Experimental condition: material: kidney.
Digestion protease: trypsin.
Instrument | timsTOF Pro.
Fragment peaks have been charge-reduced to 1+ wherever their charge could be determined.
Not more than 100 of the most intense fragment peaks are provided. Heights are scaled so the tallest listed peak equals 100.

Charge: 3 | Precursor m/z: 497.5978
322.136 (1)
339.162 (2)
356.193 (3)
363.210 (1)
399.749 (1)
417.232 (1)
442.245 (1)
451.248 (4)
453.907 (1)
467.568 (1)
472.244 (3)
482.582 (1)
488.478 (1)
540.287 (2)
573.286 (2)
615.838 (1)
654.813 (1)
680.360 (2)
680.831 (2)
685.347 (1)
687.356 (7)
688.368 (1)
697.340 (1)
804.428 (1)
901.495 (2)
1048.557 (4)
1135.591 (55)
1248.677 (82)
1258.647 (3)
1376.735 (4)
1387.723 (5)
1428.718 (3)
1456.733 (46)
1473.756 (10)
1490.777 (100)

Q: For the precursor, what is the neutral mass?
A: 1489.772 Da, where the mass equals 3 times (m/z − 1.00728).

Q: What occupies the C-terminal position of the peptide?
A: R, that is, arginine.

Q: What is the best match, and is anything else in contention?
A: NQISFK(hib)FDHLR
ID confidence: strong
Alternative assignments: none found

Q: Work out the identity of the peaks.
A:
540.287 y4
687.356 y5
901.495 y6
451.248 y6++
1048.557 y7
1135.591 y8
1248.677 y9
1376.735 y10
356.193 b3
804.428 b6
442.245 y6-H2O++
615.838 y9-H2O++
680.360 y10-NH3++
339.162 b3-NH3
1490.777 parent

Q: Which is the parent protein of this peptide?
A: F-actin-capping protein subunit alpha-1 (Capza1, P47753), residues 92 to 102.

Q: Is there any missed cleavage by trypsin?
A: None present.

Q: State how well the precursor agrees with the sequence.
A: The m/z calculates to 497.5965, so the error is +2.6 ppm.

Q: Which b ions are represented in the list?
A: b3 and b6.